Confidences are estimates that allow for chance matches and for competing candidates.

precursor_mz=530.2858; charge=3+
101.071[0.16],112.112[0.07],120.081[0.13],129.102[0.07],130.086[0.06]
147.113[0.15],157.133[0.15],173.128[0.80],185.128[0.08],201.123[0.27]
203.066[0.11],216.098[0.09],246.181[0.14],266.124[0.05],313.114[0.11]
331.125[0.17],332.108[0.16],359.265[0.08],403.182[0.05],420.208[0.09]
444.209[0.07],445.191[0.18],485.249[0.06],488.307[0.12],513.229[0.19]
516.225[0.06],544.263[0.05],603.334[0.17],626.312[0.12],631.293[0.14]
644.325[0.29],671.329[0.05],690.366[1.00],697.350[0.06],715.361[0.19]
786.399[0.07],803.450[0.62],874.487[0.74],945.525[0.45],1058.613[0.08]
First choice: SLDSQIAALSDEIVK
Est. probability: 0.99
Other contenders: nothing close
Mass error: +0.0 ppm | Bond coverage: 12 of 14 | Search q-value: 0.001 | Order not shown by the fragments: S1-L2, D3-S4
Peak identities: immonium Q at 101.07 | y1-H2O at 129.10 | y1-NH3 at 130.09 | y1 at 147.11 | internal-IA-CO at 157.13 | a2 at 173.13 | internal-IA at 185.13 | b2 at 201.12 | internal-DS at 203.07 | internal-SQ at 216.10 | y2 at 246.18 | internal-DSQ-H2O at 313.11 | internal-DSQ at 331.13 | internal-SDE at 332.11 | y3 at 359.27 | b4 at 403.18 | internal-LDSQ at 444.21 | internal-LSDE at 445.19 | y4 at 488.31 | b5-H2O at 513.23 | y5 at 603.33 | b6-H2O at 626.31 | b6 at 644.33 | y6 at 690.37 | b7-H2O at 697.35 | b7 at 715.36 | b8 at 786.40 | y7 at 803.45 | y8 at 874.49 | y9 at 945.53 | y10 at 1058.61

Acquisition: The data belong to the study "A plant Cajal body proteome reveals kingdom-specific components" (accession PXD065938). In terms of species, the sample is from Nicotiana benthamiana. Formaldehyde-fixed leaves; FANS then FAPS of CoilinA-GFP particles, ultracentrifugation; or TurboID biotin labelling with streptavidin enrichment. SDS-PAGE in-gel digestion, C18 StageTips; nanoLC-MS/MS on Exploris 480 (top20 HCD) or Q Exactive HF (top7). Recorded for this sample: material: leaf nuclear fractions and isolated Cajal bodies; extract: fluorescence-activated sorted nuclei and particles, crosslink reversed; method: label-free, Orbitrap Exploris 480, top20 HCD; pooled peak list. The sample was digested using trypsin. Note that fragments of known charge are reported as if singly charged.